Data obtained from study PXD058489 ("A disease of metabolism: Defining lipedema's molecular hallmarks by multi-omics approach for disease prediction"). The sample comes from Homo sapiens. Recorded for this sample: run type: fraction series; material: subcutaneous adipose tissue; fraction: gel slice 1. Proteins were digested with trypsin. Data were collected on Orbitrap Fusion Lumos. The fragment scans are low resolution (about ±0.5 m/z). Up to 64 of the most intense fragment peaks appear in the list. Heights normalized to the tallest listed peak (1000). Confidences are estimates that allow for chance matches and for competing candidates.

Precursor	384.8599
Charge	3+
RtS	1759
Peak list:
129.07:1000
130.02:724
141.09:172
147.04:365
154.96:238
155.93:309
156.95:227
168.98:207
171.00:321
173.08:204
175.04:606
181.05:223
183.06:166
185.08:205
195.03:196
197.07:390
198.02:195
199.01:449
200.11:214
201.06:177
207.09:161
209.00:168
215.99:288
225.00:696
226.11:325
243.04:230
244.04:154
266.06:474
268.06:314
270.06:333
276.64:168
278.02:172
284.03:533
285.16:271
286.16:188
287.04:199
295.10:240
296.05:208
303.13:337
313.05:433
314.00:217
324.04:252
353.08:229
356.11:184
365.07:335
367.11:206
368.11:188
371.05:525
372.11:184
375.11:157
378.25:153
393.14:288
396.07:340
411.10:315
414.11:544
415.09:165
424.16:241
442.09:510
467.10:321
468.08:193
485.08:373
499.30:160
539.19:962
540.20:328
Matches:
1) TPSQAEPASHK	0.99
PTMs: none
Calculated monoisotopic mass: 1151.5571 Da
Intensity explained: 35%
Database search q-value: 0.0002
Protein match: Acetyl-CoA carboxylase 2 (ACACB, O00763)
Position in protein: 70-80
Taxon: Homo sapiens
Measured neutral mass: 1151.558 Da
Explained peaks:
- y1, 147.04
- a2, 171.00
- b2, 199.01
- b5++, 243.04
- y2-H2O, 266.06
- y5++, 270.06
- y2, 284.03
- y3-H2O, 353.08
- b7++, 356.11
- y3, 371.05
- y3 iso1, 372.11
- b4, 414.11
- b4 iso1, 415.09
- y4-H2O, 424.16
- y4, 442.09
- b5, 485.08
- y5, 539.19
- y5 iso1, 540.20